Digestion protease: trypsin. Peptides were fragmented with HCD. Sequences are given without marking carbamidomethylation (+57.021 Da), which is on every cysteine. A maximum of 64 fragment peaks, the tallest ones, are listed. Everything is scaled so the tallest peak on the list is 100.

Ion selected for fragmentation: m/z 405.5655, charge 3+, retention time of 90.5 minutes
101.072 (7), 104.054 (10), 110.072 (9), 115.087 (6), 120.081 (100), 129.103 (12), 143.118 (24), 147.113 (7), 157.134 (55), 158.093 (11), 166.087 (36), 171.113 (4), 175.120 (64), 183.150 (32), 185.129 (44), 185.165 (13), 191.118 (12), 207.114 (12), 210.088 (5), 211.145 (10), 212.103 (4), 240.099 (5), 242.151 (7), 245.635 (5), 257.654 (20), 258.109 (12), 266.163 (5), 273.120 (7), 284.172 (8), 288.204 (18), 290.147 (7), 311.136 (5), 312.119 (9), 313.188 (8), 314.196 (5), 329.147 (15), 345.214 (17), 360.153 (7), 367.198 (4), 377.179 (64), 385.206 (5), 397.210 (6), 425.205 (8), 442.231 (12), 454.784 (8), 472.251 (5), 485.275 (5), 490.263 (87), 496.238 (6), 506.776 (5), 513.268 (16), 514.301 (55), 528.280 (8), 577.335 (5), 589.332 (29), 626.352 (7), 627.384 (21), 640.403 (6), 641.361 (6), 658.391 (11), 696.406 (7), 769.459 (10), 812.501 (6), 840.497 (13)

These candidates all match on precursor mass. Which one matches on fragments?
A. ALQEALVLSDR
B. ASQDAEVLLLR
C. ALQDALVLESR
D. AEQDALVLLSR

Candidate A, ALQEALVLSDR.

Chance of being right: 0.99
Matched peaks: 175.120 = y1 +R | 290.147 = y2 +D | 377.179 = y3 +S | 490.263 = y4 +L | 245.635 = y4++ | 589.332 = y5 +V | 185.129 = b2 +AL | 313.188 = b3 +Q | 442.231 = b4 +E | 513.268 = b5 +A | 626.352 = b6 +L | 158.093 = y1-NH3 | 273.120 = y2-NH3 | 360.153 = y3-NH3 | 472.251 = y4-H2O | 506.776 = y9-H2O++ | 425.205 = b4-NH3 | 496.238 = b5-NH3 | 157.134 = a2 | 485.275 = a5 | 240.099 = int(QE-H2O) | 242.151 = int(LQ) | 258.109 = int(QE) | 311.136 = int(QEA-H2O) | 329.147 = int(QEA) | 101.072 = immonium Q